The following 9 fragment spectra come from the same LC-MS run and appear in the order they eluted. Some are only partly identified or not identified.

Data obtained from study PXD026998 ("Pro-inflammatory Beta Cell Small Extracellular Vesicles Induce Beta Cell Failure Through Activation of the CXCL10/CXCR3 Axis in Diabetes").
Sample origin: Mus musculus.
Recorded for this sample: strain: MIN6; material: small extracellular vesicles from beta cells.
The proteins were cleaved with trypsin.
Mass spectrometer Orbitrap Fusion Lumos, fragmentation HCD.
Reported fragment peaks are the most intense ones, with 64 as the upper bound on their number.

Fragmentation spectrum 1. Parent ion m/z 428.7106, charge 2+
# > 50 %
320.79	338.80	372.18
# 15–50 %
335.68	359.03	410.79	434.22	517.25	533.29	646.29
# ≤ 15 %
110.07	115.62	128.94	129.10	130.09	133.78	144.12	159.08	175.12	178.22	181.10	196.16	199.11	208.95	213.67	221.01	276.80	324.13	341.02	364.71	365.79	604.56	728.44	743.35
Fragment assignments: 175.12 [y1 +R]; 434.22 [y3 +VC(+57.02)]; 533.29 [y4 +V]; 335.68 [y5++ +H]; 324.13 [b3 +ADH]; 159.08 [a2]; 110.07 [H immonium]
Possible sequences: {"ADHVVC(+57.02)R": "moderate, 75%"}

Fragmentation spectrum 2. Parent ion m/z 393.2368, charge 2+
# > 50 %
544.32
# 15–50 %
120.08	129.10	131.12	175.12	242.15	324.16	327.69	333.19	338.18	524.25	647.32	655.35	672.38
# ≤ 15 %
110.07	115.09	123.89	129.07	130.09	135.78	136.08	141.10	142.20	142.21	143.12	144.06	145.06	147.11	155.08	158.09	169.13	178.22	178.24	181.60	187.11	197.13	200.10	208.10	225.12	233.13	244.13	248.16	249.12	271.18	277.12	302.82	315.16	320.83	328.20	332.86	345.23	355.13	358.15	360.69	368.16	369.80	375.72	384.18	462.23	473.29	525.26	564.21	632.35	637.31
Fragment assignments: 175.12 [y1 +R]; 345.23 [y3 +GI]; 473.29 [y4 +Q]; 544.32 [y5 +A]; 672.38 [y6 +Q]; 242.15 [b2 +LQ]; 158.09 [y1-NH3]; 271.18 [y2-NH3]; 328.20 [y3-NH3]; 655.35 [y6-NH3]; 225.12 [b2-NH3]
Possible sequences: {"LQAQGIR": "high, 90%"}
PTMs: none; Monoisotopic mass: 784.4555 Da; Precursor error: +4.5 ppm; Protein: Uridine 5'-monophosphate synthase (Umps, P13439); Protein positions: 163-169

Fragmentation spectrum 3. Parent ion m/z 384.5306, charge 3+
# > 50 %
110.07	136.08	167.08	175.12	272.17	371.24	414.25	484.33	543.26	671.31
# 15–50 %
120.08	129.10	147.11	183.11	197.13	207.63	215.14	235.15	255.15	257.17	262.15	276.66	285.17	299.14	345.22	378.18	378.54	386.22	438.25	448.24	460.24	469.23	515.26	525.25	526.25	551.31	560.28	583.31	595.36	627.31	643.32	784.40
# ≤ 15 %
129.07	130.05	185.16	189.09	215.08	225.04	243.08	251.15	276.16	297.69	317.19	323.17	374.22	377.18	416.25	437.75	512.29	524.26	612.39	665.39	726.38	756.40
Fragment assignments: 147.11 [y1 +K]; 276.16 [y2 +E]; 512.29 [y4 +HV]; 627.31 [y5 +D]; 726.38 [y6 +V]; 129.10 [y1-H2O]; 235.15 [a2]; 110.07 [H immonium]; 136.08 [Y immonium]
Possible sequences: {"VYYVDHVEK": "moderate, 75%"}

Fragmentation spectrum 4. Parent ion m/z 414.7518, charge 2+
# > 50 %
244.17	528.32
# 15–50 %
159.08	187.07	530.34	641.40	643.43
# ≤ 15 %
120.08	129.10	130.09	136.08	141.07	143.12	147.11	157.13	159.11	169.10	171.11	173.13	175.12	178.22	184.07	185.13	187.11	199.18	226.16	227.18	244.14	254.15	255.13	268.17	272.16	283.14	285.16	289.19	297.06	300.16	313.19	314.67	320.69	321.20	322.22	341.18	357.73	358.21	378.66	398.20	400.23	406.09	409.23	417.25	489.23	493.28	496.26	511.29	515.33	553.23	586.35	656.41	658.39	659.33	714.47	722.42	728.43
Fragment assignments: 147.11 [y1 +K]; 244.17 [y2 +P]; 358.21 [y4 +GG]; 528.32 [b6]; 129.10 [y1-H2O]; 130.09 [y1-NH3]; 226.16 [y2-H2O]; 341.18 [y4-NH3]; 511.29 [b6-NH3]
Possible sequences: {"KVVGSGGPK": "very low, 20%", "GLQIQAAK": "very low, 15%"}

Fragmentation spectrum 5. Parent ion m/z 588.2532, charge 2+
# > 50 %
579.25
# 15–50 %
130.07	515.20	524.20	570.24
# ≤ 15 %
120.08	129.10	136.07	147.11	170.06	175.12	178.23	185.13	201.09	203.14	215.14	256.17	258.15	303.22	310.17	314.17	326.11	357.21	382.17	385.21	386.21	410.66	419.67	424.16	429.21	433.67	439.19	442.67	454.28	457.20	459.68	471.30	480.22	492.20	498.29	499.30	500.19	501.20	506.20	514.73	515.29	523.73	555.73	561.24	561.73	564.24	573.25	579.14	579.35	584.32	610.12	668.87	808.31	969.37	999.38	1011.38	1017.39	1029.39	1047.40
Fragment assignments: none
Possible sequences: none found

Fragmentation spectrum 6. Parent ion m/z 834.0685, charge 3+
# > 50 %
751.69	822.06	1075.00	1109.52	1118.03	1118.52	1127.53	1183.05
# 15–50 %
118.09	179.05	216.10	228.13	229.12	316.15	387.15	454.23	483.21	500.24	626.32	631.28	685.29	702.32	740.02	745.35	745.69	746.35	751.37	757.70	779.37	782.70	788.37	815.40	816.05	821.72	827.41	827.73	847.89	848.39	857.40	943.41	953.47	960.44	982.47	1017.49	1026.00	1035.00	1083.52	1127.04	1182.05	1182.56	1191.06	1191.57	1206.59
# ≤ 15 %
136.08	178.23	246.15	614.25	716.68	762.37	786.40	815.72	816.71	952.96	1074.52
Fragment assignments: none
Possible sequences: not identified

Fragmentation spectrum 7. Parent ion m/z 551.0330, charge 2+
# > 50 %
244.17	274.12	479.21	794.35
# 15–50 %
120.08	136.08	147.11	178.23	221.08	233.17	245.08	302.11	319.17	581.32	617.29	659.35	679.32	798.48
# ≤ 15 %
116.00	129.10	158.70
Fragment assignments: none
Possible sequences: unknown

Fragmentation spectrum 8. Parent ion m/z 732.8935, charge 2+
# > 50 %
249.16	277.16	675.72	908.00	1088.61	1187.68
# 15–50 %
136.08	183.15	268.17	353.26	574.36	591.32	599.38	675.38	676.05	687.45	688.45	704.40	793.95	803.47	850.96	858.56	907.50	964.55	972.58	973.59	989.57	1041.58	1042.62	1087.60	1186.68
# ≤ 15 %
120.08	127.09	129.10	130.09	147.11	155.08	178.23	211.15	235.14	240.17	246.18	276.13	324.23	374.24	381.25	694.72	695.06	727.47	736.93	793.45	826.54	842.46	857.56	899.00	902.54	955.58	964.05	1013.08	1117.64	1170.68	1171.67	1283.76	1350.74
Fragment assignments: 147.11 [y1 +K]; 591.32 [y5]; 704.40 [y6 +L]; 803.47 [y7 +V]; 902.54 [y8 +V]; 989.57 [y9 +S]; 1117.64 [y10 +Q]; 129.10 [y1-H2O]; 130.09 [y1-NH3]; 120.08 [F immonium]
Possible sequences: {"EAFQSVVLPAFEK": "high, 90%"}
PTMs: none; Monoisotopic mass: 1463.7660 Da; Precursor error: +4.4 ppm; Protein: Enhancer of mRNA-decapping protein 4 (Edc4, Q3UJB9); Protein positions: 1121-1133
Probably co-isolated: IGPILDNSTLQSEVKPILEK, 3+, precursor 732.08. Ions: 268.17 [b3]; 381.25 [b4]; 727.47 [y6]; 826.54 [y7]; 1042.62 [y9]; 1170.68 [y10]; 1283.76 [y11]

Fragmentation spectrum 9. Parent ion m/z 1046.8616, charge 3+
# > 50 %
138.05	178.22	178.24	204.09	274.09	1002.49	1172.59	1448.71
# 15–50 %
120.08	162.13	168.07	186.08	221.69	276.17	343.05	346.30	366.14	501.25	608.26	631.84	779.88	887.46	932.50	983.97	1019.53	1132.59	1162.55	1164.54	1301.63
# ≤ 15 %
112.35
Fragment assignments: none
Possible sequences: not identified